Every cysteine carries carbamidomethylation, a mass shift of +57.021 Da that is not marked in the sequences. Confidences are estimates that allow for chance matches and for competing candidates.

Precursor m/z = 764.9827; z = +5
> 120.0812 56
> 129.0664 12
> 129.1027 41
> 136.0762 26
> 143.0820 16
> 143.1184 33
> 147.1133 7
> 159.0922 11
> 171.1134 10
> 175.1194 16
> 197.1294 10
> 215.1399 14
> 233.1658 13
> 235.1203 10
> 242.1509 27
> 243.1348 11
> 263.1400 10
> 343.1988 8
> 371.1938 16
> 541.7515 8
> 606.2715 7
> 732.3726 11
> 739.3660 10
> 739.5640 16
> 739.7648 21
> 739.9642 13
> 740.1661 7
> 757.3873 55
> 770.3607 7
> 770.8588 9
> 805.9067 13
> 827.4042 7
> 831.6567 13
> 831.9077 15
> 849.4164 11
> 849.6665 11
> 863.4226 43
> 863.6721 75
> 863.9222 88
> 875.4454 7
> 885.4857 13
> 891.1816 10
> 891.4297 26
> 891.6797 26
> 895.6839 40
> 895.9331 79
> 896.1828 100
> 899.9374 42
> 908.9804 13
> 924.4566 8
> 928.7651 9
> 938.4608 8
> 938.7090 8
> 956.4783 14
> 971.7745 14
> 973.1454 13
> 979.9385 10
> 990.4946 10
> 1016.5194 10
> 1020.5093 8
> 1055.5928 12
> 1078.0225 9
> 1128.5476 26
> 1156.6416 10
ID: AGIEGAGNPHPWQHITDQIGMFCFTGLKPEQVER
P(correct): 0.90
Precursor mass error: +13.6 ppm
Matched intensity: 35%
Bond coverage: 16 of 33
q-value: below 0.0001
Organism: Bombyx mori
Measured neutral mass: 3819.877 Da
Order taken from the database: A1-G2, G5-H10, P11-I15, G20-M21, C23-F24, G26-L27, P29-E33
Interpreted peaks: imm. F at 120.0812 | y6 at 757.3873 | y15^2+ at 899.9374 | b3 at 242.1509 | y19^2+ at 1128.5476 | b17^2+ at 891.4297 | y32^5+ 2nd isotope at 739.7648 | y1 at 175.1194 | y32^5+ isotope at 739.5640 | b4 at 371.1938 | y16^2+ at 956.4783 | y32^5+ 3rd isotope at 739.9642 | y24^3+ at 973.1454 | y13^2+ at 805.9067 | y7 at 885.4857 | b2 at 129.0664 | y9 at 1055.5928 | imm. W at 159.0922 | y12^2+ at 732.3726 | y10 at 1156.6416 | y32^5+ at 739.3660 | y18^2+ at 1078.0225 | y17^2+ at 1020.5093 | a4 at 343.1988

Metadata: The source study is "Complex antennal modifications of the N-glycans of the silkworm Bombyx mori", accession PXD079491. Sample from Bombyx mori. The study characterises the N-glycome and N-glycoproteome of the silkworm Bombyx mori larvae and pupae, including virus-susceptible and virus-resistant strains, and finds glucuronylated and phosphorylcholine-modified glycans. The deposited run is a HILIC-enriched tryptic glycopeptide sample used to identify which proteins carry these glycans. The sample: extract: HILIC glycopeptide enrichment, trypsin in-solution digest. Digested with trypsin. The peptide ions were fragmented by HCD; the mass spectrometer was Q Exactive HF.